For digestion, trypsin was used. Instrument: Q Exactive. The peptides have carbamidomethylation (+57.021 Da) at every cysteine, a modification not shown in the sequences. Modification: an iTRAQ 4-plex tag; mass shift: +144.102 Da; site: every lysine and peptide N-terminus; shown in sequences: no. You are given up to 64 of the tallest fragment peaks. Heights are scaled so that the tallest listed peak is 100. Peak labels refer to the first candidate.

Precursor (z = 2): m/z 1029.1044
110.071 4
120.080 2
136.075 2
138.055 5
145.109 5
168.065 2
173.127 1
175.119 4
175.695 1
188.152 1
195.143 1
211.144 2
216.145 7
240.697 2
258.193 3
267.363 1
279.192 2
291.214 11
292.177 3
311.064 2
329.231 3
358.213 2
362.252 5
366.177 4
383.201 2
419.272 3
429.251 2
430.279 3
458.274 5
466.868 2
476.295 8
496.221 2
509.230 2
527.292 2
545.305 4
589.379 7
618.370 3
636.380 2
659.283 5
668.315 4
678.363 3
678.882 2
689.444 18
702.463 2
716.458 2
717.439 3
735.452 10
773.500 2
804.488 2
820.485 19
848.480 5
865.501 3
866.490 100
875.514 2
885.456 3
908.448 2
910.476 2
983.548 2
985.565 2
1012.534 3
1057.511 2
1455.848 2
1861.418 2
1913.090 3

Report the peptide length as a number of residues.
Number of residues: 17.

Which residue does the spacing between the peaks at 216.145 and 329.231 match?
The interval measures 113.086 and matches leucine or isoleucine (L/I), residue mass 113.084.

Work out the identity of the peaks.
291.21,y1 +K
362.25,y2 +A
419.27,y3 +G
476.30,y4 +G
589.38,y5 +L
702.46,y6 +I
773.50,y7 +A
216.15,b1 +A
329.23,b2 +L
458.27,b3 +E
545.31,b4 +S
848.48,b15^2+
527.29,b4-H2O
910.48,b7-NH3
188.15,a1
430.28,a3
358.21,internal-PFL
383.20,internal-PER
429.25,internal-PFLA
120.08,immonium F
145.11,intact tag

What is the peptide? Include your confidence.
ALESPERPFLAILGGAK - 0.99

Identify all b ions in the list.
b1, b2, b3, b4 and b15.

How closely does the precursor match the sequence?
The theoretical m/z is 1029.1035, which gives an error of +0.9 ppm.